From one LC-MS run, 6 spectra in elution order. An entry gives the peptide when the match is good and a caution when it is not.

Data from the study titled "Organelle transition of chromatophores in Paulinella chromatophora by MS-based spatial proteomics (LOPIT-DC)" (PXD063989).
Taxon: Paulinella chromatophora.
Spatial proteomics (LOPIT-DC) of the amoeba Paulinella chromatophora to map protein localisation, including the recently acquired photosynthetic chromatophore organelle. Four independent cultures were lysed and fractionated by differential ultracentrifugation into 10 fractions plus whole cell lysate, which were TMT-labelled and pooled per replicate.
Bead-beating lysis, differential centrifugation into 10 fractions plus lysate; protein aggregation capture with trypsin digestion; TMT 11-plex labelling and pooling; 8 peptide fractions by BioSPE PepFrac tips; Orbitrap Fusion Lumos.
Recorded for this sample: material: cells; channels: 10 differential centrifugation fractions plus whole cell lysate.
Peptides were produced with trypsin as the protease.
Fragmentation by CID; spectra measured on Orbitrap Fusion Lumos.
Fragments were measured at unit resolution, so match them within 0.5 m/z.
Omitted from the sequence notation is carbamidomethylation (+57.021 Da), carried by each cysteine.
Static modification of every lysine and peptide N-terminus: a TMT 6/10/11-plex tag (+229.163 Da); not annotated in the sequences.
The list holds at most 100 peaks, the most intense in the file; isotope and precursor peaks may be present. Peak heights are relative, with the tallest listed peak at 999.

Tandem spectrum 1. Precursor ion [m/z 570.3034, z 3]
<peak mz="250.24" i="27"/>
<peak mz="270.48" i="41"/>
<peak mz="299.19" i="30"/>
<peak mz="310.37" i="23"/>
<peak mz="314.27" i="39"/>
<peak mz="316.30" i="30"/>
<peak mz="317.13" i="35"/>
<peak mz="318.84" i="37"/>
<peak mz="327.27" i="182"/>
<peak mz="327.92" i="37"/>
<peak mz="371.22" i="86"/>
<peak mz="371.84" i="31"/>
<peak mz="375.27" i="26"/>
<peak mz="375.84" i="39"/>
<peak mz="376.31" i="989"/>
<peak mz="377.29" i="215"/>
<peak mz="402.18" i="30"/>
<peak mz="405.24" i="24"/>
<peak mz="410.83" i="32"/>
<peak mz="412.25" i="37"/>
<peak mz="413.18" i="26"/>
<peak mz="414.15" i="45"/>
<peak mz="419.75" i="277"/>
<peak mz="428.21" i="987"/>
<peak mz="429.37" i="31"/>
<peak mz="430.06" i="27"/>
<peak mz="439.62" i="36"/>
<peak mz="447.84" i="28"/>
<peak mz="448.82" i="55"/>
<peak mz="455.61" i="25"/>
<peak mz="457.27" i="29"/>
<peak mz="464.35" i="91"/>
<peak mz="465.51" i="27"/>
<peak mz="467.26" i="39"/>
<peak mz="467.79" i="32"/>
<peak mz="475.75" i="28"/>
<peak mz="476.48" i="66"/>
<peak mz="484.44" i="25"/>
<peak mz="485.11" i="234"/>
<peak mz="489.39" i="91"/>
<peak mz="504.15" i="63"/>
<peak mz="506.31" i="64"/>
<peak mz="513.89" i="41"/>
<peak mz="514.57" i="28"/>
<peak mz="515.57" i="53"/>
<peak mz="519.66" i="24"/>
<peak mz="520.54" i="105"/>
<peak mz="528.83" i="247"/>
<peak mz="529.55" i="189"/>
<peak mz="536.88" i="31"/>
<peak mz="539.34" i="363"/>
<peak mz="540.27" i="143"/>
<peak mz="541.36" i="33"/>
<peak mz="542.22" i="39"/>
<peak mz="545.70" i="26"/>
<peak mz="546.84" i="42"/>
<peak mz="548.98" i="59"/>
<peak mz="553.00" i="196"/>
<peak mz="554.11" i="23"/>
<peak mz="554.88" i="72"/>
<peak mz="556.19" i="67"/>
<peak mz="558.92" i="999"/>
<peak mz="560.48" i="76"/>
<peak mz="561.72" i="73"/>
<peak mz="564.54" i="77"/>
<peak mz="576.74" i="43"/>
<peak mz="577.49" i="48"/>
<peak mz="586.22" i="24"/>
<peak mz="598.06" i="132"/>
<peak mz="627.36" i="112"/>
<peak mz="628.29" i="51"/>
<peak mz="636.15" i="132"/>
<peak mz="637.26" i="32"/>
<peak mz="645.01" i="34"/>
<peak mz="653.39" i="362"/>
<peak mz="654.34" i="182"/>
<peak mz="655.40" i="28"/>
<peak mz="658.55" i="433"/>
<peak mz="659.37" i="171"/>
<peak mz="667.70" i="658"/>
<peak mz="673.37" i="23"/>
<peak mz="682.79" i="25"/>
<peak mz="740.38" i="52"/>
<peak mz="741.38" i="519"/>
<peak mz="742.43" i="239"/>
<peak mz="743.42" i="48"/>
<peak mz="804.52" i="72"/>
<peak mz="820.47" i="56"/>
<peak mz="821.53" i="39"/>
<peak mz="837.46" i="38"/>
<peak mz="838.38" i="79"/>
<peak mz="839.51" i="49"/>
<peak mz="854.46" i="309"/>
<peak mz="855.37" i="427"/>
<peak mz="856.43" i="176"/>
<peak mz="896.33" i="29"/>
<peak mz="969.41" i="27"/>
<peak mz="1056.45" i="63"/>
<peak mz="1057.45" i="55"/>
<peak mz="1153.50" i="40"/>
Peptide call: SFYNLN[Deamidated]SNYK
Probability: 90%
Competing matches: SFYN[Deamidated]LNSNYK 10%
The doubt is over which residue is modified.
Formula: C73[13C]8H119N15[15N]2O23
Fragment assignments, taking the likeliest candidate: 376.31 y1, 428.21 y5(2+) or b5(2+), 667.70 b9(2+), 741.38 b4, 658.55 b9-18(2+), 855.37 y5, 539.34 y2, 653.39 y3, 854.46 b5, 528.83 b7(2+), 742.43 b4 M+1, 485.11 y6(2+) or b6(2+), 377.29 y1 M+1, 327.27 y3(2+), 654.34 y3 M+1, 856.43 y5 M+1, 540.27 y2 M+1, 627.36 b3, 464.35 b2, 1056.45 b7, 740.38 y4, 628.29 b3 M+1, 317.13 b1, 465.51 b2 M+1, 969.41 b6

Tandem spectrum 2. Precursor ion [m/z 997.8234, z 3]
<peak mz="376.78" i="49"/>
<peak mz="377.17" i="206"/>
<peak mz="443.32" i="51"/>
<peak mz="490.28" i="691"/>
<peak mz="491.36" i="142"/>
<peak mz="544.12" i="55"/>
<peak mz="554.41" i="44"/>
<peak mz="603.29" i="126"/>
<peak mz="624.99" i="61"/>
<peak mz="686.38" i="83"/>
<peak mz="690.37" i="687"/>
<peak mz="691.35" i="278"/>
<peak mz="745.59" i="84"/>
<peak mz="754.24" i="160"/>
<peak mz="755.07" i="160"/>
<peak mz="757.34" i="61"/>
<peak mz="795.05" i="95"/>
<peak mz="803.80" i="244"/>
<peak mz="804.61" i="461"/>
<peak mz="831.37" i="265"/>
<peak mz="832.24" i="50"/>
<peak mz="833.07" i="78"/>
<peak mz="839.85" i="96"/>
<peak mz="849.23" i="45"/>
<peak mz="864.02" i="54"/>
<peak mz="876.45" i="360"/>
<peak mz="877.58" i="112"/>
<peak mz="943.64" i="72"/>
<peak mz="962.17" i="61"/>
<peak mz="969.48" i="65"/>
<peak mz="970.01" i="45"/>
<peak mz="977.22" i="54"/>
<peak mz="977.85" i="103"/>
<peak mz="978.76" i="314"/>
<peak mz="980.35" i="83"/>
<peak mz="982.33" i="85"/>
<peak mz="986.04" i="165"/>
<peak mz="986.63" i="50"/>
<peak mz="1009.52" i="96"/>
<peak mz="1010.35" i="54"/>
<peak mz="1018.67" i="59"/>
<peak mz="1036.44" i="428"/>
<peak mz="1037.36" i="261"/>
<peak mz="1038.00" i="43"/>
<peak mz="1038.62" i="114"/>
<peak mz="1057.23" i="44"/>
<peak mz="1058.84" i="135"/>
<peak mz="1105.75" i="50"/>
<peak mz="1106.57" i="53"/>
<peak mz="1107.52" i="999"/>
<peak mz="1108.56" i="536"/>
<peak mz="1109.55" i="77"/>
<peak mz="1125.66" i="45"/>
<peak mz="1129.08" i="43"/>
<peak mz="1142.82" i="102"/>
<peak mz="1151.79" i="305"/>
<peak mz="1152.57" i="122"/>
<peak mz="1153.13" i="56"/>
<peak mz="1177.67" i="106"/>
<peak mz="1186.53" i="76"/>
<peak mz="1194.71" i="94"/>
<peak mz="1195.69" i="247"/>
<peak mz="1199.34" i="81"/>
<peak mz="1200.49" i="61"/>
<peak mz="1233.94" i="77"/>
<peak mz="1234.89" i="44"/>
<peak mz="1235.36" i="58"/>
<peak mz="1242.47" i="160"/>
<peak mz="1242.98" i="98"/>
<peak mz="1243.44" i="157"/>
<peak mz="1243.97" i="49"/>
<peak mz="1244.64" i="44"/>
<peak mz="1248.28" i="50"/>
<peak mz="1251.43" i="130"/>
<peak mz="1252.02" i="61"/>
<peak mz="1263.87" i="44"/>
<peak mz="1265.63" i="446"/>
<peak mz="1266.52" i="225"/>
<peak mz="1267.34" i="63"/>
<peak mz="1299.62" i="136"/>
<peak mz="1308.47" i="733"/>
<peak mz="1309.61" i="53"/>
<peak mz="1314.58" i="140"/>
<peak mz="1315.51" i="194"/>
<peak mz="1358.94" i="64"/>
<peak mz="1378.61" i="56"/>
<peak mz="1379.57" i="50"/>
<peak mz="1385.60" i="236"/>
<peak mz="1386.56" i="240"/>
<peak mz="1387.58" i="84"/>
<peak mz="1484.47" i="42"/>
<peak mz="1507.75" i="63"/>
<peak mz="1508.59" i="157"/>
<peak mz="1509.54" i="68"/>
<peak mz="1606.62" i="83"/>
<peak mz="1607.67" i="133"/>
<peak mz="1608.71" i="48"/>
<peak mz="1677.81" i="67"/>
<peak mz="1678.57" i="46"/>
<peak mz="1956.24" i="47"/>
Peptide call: NVTGTEYISANQVADYCN[Deamidated]ASIITTR
Probability: 70%
Fragment assignments: 1107.52 b8, 1308.47 b22(2+), 490.28 y4, 690.37 y6, 1108.56 b8 M+1, 1265.63 b10, 1036.44 y9, 876.45 y8, 978.76 b16(2+), 1151.79 b19(2+), 691.35 y6 M+1, 831.37 b6, 1037.36 y9 M+1, 803.80 b13(2+), 1386.56 y12 M+1, 1385.60 y12, 1266.52 b10 M+1, 377.17 y3, 754.24 b12(2+), 1242.47 b21-18(2+), 491.36 y4 M+1, 1314.58 y11, 1299.62 b22-18(2+) or b22-17(2+), 1058.84 b17(2+), 1251.43 b21(2+), 603.29 y5, 877.58 y8 M+1, 839.85 b14(2+), 795.05 b13-18(2+), 1194.71 b9 or b20(2+), 745.59 b12-18(2+), 1677.81 b14, 969.48 b16-18(2+), 1507.75 b12, 864.02 y15(2+), 443.32 b2, 832.24 b6 M+1

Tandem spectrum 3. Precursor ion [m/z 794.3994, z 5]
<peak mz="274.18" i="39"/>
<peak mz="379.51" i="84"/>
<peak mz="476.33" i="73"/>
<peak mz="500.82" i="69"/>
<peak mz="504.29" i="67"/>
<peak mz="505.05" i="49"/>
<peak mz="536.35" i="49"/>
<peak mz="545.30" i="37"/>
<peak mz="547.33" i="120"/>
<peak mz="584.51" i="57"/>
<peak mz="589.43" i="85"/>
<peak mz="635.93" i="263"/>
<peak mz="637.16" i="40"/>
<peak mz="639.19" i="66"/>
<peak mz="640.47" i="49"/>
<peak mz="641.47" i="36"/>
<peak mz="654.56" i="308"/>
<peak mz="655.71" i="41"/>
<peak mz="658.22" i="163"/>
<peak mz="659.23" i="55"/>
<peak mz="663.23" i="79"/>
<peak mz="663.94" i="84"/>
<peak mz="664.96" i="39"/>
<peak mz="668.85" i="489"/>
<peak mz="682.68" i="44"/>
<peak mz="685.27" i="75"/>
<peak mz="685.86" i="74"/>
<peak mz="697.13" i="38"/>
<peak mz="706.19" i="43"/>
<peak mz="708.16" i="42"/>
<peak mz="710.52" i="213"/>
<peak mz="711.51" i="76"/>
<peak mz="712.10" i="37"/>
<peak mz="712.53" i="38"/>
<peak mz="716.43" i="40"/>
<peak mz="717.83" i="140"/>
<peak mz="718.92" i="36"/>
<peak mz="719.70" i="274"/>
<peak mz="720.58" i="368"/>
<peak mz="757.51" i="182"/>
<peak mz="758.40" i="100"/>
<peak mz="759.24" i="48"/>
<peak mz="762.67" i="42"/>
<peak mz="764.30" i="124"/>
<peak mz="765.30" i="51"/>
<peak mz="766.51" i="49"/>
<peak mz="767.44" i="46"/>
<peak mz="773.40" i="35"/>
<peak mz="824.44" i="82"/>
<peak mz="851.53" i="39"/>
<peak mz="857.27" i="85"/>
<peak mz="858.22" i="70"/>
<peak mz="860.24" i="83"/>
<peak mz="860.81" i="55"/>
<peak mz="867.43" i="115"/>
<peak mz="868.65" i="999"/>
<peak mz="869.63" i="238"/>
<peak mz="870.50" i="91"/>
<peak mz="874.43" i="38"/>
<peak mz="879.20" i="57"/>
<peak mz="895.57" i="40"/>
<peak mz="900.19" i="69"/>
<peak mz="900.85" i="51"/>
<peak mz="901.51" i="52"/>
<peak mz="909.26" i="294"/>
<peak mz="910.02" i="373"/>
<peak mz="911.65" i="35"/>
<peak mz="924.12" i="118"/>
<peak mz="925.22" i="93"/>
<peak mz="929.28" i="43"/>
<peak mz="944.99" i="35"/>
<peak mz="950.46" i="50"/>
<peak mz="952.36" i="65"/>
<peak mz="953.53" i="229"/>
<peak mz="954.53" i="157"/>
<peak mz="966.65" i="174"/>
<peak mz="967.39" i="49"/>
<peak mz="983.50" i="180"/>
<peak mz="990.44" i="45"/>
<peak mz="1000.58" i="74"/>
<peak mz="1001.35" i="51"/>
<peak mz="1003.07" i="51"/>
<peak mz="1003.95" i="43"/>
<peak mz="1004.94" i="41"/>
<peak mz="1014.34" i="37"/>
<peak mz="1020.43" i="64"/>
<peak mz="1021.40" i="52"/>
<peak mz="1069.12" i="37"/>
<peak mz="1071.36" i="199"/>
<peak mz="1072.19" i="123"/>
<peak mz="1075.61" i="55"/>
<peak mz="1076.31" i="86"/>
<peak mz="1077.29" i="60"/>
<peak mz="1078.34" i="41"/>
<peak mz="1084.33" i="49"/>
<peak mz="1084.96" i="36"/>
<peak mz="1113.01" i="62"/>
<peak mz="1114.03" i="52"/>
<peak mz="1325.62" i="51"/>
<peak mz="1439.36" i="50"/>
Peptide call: ADELVN[Deamidated]GAAQAVYNKFPYTTQM[Oxidation]QGANYASDVR
Probability: 90%
Formula: C168[13C]8H269N43[15N]2O57S
Fragment assignments: 909.26 y16(2+), 635.93 b11(2+), 710.52 y6, 1071.36 y27(3+) or b9, 757.51 b5, 966.65 y23(3+), 658.22 b4, 547.33 y5, 924.12 y22(3+), 867.43 y20(3+), 758.40 b5 M+1, 1076.31 b16(2+), 379.51 b5(2+), 824.44 y7, 711.51 y6 M+1, 1000.58 b8, 476.33 y4, 952.36 y9, 659.23 b4 M+1, 640.47 b4-18, 895.57 y8, 545.30 b3

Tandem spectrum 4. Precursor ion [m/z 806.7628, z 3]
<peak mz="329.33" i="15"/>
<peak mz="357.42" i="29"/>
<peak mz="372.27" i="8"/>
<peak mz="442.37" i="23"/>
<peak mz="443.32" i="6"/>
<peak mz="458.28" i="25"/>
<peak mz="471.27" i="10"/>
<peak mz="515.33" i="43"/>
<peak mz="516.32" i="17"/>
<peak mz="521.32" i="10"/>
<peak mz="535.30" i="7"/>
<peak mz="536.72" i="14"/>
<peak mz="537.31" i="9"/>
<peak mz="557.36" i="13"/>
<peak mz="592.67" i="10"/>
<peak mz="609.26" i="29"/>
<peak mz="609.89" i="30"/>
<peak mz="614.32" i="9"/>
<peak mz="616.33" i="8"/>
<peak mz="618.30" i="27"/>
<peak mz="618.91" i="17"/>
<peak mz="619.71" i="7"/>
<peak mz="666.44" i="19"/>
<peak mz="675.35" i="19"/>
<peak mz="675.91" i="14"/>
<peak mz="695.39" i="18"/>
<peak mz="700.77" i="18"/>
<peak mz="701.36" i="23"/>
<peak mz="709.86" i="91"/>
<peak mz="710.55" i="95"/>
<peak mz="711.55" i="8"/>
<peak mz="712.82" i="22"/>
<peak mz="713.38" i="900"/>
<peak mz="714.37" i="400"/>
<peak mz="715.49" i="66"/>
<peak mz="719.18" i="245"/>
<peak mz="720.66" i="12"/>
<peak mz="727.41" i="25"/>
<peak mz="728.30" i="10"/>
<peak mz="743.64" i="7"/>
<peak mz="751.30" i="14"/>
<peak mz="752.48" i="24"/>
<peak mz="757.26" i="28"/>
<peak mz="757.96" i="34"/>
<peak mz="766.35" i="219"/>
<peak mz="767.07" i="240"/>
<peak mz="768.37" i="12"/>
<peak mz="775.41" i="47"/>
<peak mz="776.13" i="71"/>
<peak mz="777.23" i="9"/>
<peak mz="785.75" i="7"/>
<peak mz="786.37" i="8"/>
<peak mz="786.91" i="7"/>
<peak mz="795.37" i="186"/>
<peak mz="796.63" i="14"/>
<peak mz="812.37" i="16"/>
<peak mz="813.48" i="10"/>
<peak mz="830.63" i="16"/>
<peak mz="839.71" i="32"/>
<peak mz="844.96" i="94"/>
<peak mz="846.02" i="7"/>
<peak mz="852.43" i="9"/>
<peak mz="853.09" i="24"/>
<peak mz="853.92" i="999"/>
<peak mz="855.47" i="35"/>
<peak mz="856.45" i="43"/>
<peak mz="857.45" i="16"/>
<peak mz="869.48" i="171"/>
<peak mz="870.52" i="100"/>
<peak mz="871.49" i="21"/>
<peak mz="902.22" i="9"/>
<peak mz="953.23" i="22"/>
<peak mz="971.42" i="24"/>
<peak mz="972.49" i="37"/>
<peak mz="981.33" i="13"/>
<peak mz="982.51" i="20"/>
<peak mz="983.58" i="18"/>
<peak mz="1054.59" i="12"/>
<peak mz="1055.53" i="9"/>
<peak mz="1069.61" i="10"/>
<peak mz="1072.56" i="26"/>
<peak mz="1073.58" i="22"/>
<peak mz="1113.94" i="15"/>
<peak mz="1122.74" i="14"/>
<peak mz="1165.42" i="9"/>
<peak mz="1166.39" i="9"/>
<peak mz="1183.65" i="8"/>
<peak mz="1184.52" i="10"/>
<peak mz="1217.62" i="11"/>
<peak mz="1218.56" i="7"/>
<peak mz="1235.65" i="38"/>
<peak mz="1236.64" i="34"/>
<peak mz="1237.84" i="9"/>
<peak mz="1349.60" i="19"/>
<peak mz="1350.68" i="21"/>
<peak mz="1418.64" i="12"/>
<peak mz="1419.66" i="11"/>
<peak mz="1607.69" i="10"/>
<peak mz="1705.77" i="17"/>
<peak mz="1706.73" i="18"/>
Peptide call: VLN[Deamidated]GLEDTYNSLGVPTGPSVR
Probability: 98%
Formula: C103[13C]4H173N26[15N]O36
Fragment assignments: 853.92 b14(2+), 713.38 y7, 714.37 y7 M+1, 719.18 b11(2+), 766.35 b12-18(2+), 869.48 y9, 870.52 y9 M+1, 709.86 b11-18(2+), 775.41 b12(2+), 856.45 b6, 515.33 y5, 1235.65 b9, 1236.64 b9 M+1, 357.42 y7(2+), 618.30 b9(2+), 1072.56 b8, 458.28 y4, 727.41 b5, 971.42 b7, 442.37 b2, 1073.58 b8 M+1, 982.51 y10, 516.32 y5 M+1, 857.45 b6 M+1, 728.30 b5 M+1, 443.32 b2 M+1

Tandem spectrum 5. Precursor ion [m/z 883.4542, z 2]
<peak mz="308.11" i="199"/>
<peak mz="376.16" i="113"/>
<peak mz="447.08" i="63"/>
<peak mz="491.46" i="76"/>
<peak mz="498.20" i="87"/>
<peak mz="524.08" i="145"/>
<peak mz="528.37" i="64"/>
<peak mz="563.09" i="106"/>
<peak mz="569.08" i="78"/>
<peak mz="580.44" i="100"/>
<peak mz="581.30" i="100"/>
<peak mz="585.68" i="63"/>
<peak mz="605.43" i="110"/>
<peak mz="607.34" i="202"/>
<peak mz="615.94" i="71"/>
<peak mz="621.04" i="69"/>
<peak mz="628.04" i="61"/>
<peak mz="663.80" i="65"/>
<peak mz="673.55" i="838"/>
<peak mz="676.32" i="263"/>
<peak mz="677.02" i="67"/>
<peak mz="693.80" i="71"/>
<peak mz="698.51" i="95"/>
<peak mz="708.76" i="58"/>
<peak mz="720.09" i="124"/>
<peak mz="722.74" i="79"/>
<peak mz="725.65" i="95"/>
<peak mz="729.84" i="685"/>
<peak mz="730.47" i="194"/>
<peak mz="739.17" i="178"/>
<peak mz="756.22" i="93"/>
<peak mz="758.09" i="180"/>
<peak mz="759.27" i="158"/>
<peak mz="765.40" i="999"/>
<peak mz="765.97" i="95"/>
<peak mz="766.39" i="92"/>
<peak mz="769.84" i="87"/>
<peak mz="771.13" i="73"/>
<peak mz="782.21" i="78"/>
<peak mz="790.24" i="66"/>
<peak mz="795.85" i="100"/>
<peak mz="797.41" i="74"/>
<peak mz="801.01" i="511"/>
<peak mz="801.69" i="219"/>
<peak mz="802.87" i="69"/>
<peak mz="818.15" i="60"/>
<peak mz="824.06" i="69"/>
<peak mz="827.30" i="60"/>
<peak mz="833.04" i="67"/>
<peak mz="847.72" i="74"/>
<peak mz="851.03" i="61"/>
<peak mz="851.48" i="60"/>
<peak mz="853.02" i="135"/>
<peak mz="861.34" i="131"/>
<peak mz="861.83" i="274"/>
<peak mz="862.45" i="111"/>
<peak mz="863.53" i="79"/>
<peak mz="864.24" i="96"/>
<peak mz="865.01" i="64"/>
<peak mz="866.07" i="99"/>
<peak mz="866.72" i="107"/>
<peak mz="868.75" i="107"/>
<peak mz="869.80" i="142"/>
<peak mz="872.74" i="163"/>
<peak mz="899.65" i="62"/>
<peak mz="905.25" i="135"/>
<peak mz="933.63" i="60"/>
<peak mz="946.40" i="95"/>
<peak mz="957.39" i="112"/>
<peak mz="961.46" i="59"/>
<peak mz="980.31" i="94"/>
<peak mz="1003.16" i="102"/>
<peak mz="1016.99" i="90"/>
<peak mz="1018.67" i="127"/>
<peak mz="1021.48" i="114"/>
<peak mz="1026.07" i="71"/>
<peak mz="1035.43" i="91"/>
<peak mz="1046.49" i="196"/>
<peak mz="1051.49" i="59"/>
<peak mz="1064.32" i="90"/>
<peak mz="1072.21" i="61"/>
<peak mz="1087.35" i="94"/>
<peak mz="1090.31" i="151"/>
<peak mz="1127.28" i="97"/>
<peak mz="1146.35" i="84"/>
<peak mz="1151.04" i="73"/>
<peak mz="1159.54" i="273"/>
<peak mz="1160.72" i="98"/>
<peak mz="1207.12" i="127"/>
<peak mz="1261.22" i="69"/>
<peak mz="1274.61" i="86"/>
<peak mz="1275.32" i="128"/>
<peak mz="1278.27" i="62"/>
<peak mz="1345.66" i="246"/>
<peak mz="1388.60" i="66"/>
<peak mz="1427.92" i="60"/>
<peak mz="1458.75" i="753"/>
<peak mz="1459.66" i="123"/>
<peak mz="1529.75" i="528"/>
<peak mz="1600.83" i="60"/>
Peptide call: GEFINAGQIDALAAM[Oxidation]
Probability: 99%
Formula: C74[13C]4H125N18[15N]O25S | Termini: one end was not made by the enzyme
Fragment assignments: 1458.75 b12, 1529.75 b13, 1159.54 b9, 676.32 b4, 1345.66 b11, 607.34 y6, 308.11 y3, 1046.49 b8, 905.25 y9, 861.34 b6, 1459.66 b12 M+1, 1160.72 b9 M+1, 1274.61 b10, 790.24 b5, 1600.83 b14

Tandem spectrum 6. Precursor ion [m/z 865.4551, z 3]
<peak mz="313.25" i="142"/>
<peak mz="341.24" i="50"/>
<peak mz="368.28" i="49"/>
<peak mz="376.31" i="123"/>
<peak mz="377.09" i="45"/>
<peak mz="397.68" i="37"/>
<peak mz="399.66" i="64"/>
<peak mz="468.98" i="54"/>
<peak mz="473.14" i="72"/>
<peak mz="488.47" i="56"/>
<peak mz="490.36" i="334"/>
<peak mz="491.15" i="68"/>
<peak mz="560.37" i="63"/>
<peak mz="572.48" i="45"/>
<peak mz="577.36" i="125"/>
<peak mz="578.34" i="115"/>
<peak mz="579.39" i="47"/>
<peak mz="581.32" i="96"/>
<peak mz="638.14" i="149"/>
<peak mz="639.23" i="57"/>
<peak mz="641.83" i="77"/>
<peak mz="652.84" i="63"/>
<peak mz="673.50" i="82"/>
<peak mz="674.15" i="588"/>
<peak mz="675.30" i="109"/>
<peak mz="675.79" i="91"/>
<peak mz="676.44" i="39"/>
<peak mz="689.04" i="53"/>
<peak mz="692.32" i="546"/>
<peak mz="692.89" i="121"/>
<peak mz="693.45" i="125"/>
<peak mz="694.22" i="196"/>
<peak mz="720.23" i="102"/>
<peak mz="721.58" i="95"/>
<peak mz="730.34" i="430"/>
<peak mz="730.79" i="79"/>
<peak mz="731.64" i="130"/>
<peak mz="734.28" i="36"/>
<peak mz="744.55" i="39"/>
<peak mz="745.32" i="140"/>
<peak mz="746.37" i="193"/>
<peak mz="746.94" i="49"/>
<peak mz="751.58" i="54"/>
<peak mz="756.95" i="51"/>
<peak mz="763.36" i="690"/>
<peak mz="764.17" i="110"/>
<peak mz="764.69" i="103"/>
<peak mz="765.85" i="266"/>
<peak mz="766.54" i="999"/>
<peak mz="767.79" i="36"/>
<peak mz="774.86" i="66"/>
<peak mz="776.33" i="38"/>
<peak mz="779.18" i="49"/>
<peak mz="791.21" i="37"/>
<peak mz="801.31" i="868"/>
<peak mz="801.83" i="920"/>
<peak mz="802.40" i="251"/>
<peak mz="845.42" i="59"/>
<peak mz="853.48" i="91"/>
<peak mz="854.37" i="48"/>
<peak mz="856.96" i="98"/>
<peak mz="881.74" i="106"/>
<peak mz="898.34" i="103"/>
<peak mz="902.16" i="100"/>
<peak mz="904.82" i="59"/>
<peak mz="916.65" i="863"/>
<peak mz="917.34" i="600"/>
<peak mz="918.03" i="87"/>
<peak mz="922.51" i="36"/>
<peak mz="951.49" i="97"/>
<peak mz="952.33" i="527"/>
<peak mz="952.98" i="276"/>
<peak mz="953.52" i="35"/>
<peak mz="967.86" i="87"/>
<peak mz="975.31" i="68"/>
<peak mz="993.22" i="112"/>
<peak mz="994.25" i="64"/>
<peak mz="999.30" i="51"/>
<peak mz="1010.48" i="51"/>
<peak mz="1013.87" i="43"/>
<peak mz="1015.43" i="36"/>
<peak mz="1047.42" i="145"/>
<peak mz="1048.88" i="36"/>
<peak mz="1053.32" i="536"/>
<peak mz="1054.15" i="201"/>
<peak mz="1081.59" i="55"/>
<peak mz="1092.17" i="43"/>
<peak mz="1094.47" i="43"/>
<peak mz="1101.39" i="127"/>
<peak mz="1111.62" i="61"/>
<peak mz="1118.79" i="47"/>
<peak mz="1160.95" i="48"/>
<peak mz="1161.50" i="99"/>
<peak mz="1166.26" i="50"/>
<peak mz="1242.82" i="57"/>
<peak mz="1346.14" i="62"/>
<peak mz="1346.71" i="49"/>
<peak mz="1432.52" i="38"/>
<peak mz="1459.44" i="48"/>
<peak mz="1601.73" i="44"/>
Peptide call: GEFIN[Deamidated]AGQIDALAAMVADSNK
Probability: 85%
Competing matches: GEFINAGQ[Deamidated]IDALAAMVADSNK 10%
The doubt is over which residue is modified.
Formula: C107[13C]8H186N26[15N]2O37S
Fragment assignments, taking the likeliest candidate: 801.83 b14(2+), 916.65 b16(2+), 763.36 y5, 674.15 b11(2+), 692.32 y4, 1053.32 b19(2+), 952.33 b17(2+), 730.34 b12(2+), 490.36 y2, 746.37 y5-17, 638.14 b10(2+), 1047.42 b8, 745.32 y5-18, 577.36 y3, 376.31 y1, 764.17 y5 M+1, 721.58 b12-18(2+), 560.37 y3-17, 1346.71 b11, 1601.73 b14